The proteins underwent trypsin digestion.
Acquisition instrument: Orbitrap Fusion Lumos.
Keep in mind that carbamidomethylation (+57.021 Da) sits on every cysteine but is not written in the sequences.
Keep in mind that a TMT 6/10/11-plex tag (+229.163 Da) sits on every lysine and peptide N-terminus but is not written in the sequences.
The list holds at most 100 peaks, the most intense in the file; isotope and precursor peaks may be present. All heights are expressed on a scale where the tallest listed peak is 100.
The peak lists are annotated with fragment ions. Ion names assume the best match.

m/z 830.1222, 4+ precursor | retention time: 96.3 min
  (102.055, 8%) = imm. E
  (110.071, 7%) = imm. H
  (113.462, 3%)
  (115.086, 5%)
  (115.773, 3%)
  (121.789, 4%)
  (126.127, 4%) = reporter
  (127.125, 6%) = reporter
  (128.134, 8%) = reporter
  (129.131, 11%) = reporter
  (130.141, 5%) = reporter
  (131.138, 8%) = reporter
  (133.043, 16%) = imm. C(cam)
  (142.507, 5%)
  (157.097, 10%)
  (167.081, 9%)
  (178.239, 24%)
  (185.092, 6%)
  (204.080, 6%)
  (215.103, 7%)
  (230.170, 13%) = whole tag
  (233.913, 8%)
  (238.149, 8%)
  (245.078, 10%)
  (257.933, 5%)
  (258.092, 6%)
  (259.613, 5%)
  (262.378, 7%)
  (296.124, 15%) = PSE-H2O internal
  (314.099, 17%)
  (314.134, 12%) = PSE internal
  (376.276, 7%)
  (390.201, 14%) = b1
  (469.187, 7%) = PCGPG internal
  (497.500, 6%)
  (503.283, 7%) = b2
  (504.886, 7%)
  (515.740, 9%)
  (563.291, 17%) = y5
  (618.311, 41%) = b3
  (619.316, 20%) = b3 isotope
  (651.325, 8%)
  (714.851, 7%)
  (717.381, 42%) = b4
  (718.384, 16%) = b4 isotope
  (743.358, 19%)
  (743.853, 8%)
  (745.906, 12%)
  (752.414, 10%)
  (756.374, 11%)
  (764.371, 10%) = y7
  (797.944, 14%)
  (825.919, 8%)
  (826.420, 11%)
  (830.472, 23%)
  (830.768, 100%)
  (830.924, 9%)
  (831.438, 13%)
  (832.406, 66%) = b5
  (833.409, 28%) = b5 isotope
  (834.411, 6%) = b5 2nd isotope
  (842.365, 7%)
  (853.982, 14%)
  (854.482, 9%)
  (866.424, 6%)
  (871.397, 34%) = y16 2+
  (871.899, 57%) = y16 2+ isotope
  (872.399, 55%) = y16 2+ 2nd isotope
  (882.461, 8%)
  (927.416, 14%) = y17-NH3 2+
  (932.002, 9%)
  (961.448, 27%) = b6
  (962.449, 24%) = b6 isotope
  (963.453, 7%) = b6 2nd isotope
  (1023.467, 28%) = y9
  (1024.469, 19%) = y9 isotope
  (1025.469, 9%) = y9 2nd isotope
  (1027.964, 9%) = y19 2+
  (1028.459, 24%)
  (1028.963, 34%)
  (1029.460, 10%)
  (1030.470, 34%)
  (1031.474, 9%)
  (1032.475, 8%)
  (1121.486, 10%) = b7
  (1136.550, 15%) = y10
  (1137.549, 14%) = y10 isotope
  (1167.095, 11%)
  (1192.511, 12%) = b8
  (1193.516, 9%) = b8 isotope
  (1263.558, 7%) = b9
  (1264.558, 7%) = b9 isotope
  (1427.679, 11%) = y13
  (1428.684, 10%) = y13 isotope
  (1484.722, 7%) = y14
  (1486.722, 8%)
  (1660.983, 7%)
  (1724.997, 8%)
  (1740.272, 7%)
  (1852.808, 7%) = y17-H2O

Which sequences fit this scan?
  CIDVDECAAPSEPCGPGHLCVNSPGSFR	near certain

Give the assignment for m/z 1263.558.
You are looking at b9 at m/z 1263.558, which corresponds to the first 9 residues (CIDVDECAA), charge 1+.

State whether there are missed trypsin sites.
None present.